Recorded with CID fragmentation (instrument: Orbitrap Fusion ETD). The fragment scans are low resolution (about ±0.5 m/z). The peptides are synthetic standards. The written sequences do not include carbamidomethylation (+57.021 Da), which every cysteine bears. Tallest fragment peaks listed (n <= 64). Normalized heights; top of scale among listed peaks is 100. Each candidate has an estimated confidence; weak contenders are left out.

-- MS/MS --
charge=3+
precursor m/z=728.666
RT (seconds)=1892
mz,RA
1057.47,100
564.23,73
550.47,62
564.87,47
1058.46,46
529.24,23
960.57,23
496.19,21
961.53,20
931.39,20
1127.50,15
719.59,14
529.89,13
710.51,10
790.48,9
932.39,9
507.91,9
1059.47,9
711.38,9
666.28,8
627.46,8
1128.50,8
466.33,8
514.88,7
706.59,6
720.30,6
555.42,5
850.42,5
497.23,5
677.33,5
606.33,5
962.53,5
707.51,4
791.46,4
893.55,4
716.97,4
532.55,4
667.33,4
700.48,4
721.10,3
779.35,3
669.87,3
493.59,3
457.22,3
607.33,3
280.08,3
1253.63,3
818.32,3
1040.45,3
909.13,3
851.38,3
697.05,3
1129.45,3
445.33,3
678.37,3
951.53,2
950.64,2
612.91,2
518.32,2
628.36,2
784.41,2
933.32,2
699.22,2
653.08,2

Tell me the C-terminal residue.
Residue: histidine (H).

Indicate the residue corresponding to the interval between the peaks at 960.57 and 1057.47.
For a gap of 96.90, the match is proline (P), with residue mass 97.05.

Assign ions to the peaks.
699.22 y6
960.57 y8 +NF
1057.47 y9 +P
529.24 y9++
1253.63 y11 +PV
627.46 y11++
784.41 b7
931.39 b8 +M[+15.9949]
466.33 b8++
514.88 b9++ +P
1127.50 b10 +V
612.91 b11++ +P
669.87 b12++ +N
893.55 b16++
1040.45 y9-NH3
564.23 b5 or b10++
932.39 b8 isotope
1058.46 y9 isotope
1128.50 b10 isotope

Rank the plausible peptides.
  LPHSEGYM[+15.9949]PVPNFNSVDQH (confident)

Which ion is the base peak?
Peak m/z 1057.47 -> y9: the last 9 residues (PNFNSVDQH), charge 1+.

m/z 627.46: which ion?
The annotation at m/z 627.46 is y11++, which stands for the last 11 residues (PVPNFNSVDQH), charge 2+.

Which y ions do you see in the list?
y6, y8, y9 and y11.

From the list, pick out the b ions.
b7, b8, b9, b10, b11, b12 and b16.